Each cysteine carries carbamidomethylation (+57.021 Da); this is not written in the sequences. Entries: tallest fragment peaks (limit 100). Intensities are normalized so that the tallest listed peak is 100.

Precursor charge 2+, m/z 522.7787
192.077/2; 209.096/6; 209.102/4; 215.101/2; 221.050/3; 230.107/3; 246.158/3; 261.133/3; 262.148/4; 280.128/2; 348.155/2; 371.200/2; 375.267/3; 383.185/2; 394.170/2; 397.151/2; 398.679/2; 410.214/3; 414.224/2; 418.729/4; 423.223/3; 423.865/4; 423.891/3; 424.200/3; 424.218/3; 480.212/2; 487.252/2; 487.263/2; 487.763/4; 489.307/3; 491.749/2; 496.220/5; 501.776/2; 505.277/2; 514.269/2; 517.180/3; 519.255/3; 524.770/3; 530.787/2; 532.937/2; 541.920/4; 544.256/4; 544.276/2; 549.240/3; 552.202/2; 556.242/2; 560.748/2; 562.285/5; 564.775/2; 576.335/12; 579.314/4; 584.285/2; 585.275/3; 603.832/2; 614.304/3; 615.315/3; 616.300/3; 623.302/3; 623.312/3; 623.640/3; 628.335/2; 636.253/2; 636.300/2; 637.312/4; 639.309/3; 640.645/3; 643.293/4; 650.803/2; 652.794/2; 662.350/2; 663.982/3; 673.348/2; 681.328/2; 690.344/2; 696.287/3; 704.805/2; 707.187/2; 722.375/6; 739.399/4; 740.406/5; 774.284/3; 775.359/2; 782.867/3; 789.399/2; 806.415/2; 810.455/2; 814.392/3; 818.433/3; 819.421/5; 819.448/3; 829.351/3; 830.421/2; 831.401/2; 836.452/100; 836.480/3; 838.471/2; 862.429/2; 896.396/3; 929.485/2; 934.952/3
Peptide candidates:
1. AHPYSLTQK, near certain
Mods: none
Monoisotopic mass: 1043.5400 Da
Precursor error: +2.7 ppm
Share of listed intensity explained: 41%
Cleavages seen: 5 of 8
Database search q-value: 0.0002
Protein's organism: Candidatus Lokiarchaeum
Observed mass: 1043.543 Da
Peak labels: [(209.102, "b2"), (348.155, "int(PYS)"), (410.214, "y7-NH3²⁺"), (418.729, "y7²⁺"), (487.263, "y8²⁺"), (489.307, "y4"), (514.269, "precursor-NH3²⁺"), (556.242, "b5"), (562.285, "int(PYSLT)"), (576.335, "y5"), (690.344, "int(PYSLTQ)"), (722.375, "y6-NH3"), (739.399, "y6"), (818.433, "y7-H2O"), (819.421, "y7-NH3"), (836.452, "y7")]

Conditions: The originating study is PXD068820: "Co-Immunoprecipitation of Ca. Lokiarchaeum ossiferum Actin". The origin of the sample is Candidatus Lokiarchaeum ossiferum. Digestion enzyme: trypsin. These spectra were measured on timsTOF HT.